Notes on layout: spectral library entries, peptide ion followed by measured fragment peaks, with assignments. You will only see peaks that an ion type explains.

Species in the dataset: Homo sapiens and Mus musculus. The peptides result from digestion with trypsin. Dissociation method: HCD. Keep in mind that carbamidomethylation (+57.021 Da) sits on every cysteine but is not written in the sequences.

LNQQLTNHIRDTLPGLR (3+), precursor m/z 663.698
110.07	21	immonium H
175.12	18	y1
200.14	10	a2
211.11	13	b2-NH3
228.13	27	b2
339.16	10	b3-NH3
356.19	12	b3
442.28	12	y4
464.28	8	y8²⁺
484.25	6	b4
520.82	10	y9²⁺
589.35	13	y10²⁺
646.36	23	y11²⁺
656.41	13	y6
658.03	16	p-NH3³⁺
688.38	8	y12-NH3²⁺
696.89	75	y12²⁺
744.92	10	y13-NH3²⁺
753.43	95	y13²⁺
808.45	8	y14-H2O²⁺
808.95	22	y14-NH3²⁺
817.46	100	y14²⁺
872.98	35	y15-NH3²⁺
881.49	83	y15²⁺
930.00	10	y16-NH3²⁺
938.50	36	y16²⁺
Match confidence: strong